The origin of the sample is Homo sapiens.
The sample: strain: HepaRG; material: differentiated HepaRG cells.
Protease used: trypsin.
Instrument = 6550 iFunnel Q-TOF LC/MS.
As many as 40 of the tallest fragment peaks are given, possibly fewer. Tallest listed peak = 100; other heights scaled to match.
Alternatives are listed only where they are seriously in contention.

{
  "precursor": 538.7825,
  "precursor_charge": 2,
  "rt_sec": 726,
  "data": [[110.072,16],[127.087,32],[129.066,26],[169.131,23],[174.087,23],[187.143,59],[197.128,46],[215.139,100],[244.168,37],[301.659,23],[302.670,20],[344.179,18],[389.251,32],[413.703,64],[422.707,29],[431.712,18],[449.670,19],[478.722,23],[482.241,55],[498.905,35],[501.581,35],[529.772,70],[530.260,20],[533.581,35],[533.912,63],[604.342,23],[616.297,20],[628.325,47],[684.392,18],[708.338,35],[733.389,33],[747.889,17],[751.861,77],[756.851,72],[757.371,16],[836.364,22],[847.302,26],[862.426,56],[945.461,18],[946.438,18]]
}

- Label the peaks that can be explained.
  389.251 is y3, 604.342 is y5, 302.670 is y5++, 733.389 is y6, 862.426 is y7, 431.712 is y7++, 482.241 is y8++, 215.139 is b2, 344.179 is b3, 422.707 is y7-H2O++, 945.461 is y8-H2O, 946.438 is y8-NH3, 197.128 is b2-H2O, 187.143 is a2, 529.772 is precursor-H2O++

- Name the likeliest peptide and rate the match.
  LTEENTTLR
Chance of being right: 0.99
Not ruled out: none in contention

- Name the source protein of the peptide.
  Retrotransposon-derived protein PEG10 (PEG10, Q86TG7), residues 37 to 45.

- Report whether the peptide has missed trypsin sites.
  Zero.